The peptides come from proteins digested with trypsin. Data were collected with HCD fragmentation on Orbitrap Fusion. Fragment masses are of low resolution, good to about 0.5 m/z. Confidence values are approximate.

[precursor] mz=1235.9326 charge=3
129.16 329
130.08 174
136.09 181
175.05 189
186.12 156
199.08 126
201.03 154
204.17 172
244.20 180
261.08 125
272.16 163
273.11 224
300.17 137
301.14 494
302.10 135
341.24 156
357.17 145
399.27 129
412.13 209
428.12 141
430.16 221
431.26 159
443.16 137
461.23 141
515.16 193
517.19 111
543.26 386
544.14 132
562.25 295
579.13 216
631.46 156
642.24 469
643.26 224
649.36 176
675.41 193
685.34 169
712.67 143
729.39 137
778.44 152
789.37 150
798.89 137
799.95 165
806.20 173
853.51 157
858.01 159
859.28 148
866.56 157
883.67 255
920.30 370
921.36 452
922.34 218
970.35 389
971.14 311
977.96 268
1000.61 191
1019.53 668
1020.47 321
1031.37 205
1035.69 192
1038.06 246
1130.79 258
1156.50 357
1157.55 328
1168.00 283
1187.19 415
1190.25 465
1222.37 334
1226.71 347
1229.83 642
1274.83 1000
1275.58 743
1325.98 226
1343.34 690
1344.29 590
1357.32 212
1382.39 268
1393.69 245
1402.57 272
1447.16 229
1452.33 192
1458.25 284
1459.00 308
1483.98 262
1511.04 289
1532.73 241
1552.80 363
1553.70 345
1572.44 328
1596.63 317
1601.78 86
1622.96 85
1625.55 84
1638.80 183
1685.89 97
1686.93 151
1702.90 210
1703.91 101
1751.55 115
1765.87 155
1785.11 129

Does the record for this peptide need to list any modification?
Yes, modified as follows: oxidation on M19.

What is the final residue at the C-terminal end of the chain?
K, lysine.

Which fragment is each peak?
{"204.17": "y2", "461.23": "y5", "562.25": "y6", "675.41": "y7", "1275.58": "y24^2", "1393.69": "y26^2", "1459.00": "y27^2", "1532.73": "y28^2", "1638.80": "y30^2", "1785.11": "y32^2", "1190.25": "y32^3", "301.14": "b2", "430.16": "b3", "543.26": "b4", "272.16": "b4^2", "642.24": "b5", "789.37": "b6", "920.30": "b7", "1156.50": "b9", "921.36": "b15^2", "970.35": "b16^2", "1452.33": "b24^2", "1187.19": "b32^3", "129.16": "y1-18", "186.12": "y2-18", "443.16": "y5-18", "729.39": "y8-17", "412.13": "b3-18", "273.11": "a2", "1229.83": "precursor-18^3", "136.09": "imm. Y", "544.14": "b4 M+1", "643.26": "b5 M+1", "1157.55": "b9 M+1"}

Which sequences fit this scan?
HYEIVFMVHPDQSEQVPGM(+15.99)IERYTGAITGAEGK
How sure: 98%